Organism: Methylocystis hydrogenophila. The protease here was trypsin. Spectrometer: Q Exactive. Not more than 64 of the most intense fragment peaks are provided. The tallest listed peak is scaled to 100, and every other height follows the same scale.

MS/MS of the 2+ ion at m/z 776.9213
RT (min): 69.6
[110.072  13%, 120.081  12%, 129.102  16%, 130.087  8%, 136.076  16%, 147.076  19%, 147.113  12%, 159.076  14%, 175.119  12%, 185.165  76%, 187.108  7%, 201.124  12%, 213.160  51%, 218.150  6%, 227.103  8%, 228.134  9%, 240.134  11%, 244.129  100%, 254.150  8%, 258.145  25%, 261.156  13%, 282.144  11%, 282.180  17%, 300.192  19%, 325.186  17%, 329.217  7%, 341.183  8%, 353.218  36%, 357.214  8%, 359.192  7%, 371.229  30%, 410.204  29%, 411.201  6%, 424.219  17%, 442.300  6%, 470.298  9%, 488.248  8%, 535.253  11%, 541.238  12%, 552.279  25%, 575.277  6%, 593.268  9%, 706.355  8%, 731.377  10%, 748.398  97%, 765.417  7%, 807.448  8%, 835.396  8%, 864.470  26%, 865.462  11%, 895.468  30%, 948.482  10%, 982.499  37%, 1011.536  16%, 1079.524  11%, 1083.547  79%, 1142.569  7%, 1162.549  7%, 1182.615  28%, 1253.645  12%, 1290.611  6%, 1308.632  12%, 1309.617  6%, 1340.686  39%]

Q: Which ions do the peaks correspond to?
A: y(1) +K 147.113 | y(2) +N 261.156 | y(3) +Y 424.219 | y(4) +Q 552.279 | y(6) +PV 748.398 | y(7) +F 895.468 | y(8) +S 982.499 | y(9) +T 1083.547 | y(10) +V 1182.615 | y(11) +A 1253.645 | y(12) +S 1340.686 | b(2) +LV 213.160 | b(3) +S 300.192 | b(4) +A 371.229 | b(5) +V 470.298 | y(1)-H2O 129.102 | y(1)-NH3 130.087 | y(2)-NH3 244.129 | y(4)-NH3 535.253 | y(6)-NH3 731.377 | b(3)-H2O 282.180 | b(4)-H2O 353.218 | a(2) 185.165 | a(5) 442.300 | SA internal 159.076 | VS internal 187.108 | VT internal 201.124 | VQ internal 228.134 | VSA-H2O internal 240.134 | VSA internal 258.145 | PVQ internal 325.186 | VSAV internal 357.214 | SAVT internal 359.192 | PVQY internal 488.248 | imm(F) 120.081 | imm(Y) 136.076

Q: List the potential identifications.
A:
#1 LVSAVTSFPVQYNK	very strong
Looks chimeric with: SPDGHVLELMTQPQ/2 at m/z 776.38, with y(1) 147.076 | b(6) 593.268 | b(7) 706.355 | b(8) 835.396 | b(9) 948.482 | b(10) 1079.524 | b(12) 1308.632